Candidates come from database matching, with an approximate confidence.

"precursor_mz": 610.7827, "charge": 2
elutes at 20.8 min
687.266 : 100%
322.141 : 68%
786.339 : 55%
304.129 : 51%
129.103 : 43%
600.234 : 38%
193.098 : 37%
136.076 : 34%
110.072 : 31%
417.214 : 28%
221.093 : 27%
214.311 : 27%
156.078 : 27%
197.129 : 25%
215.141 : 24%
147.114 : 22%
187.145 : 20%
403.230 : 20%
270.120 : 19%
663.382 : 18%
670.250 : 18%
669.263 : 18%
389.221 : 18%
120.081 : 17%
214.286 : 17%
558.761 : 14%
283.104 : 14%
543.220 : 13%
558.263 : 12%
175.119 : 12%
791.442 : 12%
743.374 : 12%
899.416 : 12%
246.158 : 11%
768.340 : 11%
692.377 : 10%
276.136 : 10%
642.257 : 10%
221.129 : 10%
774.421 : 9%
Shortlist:
#1 GYTLVSGGTDNH (prob. 99%)
Monoisotopic mass: 1219.5469 Da; Mass error: +3.2 ppm; Backbone bonds with an ion: 8 of 11; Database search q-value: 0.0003; Protein match: glycine hydroxymethyltransferase (shmt2, A9LDD9); Peptide ends: one end was not made by the enzyme
Annotation:
687.266 : 100% (y7)
322.141 : 68% (b3)
786.339 : 55% (y8)
304.129 : 51% (b3-H2O)
129.103 : 43% (?)
600.234 : 38% (y6)
193.098 : 37% (a2)
136.076 : 34% (immonium Y)
110.072 : 31% (immonium H)
417.214 : 28% (b4-H2O)
221.093 : 27% (b2)
214.311 : 27% (?)
156.078 : 27% (y1)
197.129 : 25% (internal TL-H2O)
215.141 : 24% (internal TL)
147.114 : 22% (?)
187.145 : 20% (internal TL-CO)
403.230 : 20% (?)
270.120 : 19% (y2)
663.382 : 18% (?)
670.250 : 18% (y7-NH3)
669.263 : 18% (y7-H2O)
389.221 : 18% (?)
120.081 : 17% (?)
214.286 : 17% (?)
558.761 : 14% (?)
283.104 : 14% (?)
543.220 : 13% (y5)
558.263 : 12% (?)
175.119 : 12% (?)
791.442 : 12% (?)
743.374 : 12% (?)
899.416 : 12% (y9)
246.158 : 11% (?)
768.340 : 11% (y8-H2O)
692.377 : 10% (?)
276.136 : 10% (?)
642.257 : 10% (?)
221.129 : 10% (?)
774.421 : 9% (?)

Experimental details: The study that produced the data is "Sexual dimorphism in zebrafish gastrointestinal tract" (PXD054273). Species: Danio rerio. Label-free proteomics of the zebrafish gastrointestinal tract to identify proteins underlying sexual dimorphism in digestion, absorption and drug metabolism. Sample conditions: material: gastrointestinal tract. Digested with trypsin. Run on Q Exactive HF, fragmented with HCD.